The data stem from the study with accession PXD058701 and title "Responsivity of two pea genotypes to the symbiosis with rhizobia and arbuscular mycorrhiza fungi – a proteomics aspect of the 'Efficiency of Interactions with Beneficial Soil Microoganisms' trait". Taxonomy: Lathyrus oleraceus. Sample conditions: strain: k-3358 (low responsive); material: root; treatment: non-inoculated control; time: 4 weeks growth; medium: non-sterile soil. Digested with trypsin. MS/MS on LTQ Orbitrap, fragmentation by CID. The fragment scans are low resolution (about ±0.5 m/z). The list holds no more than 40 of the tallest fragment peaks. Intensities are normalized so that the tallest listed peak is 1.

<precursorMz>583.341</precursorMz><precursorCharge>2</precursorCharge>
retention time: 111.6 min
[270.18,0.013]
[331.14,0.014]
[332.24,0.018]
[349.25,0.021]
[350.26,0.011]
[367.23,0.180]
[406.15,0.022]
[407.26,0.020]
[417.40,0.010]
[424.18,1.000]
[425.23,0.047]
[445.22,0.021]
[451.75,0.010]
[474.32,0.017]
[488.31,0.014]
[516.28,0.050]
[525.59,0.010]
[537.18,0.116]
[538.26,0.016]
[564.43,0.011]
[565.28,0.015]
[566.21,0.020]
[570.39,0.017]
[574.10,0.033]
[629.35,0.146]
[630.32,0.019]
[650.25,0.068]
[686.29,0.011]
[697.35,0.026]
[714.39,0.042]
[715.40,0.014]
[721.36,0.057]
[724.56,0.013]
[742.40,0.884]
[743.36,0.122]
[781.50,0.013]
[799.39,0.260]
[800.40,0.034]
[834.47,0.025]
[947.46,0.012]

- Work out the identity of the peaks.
  y3 367.23
y4 424.18
y5 537.18
y6 650.25
y7 721.36
y8 834.47
b4 445.22
b5 516.28
b6 629.35
b7 742.40
b8 799.39
y3-H2O 349.25
y4-H2O 406.15
a7 714.39
y4 M+1 425.23
y5 M+1 538.26
b6 M+1 630.32
b7 M+1 743.36
b8 M+1 800.40

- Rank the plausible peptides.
  AFLLALLGPNH - 99%

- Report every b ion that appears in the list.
  b4, b5, b6, b7 and b8.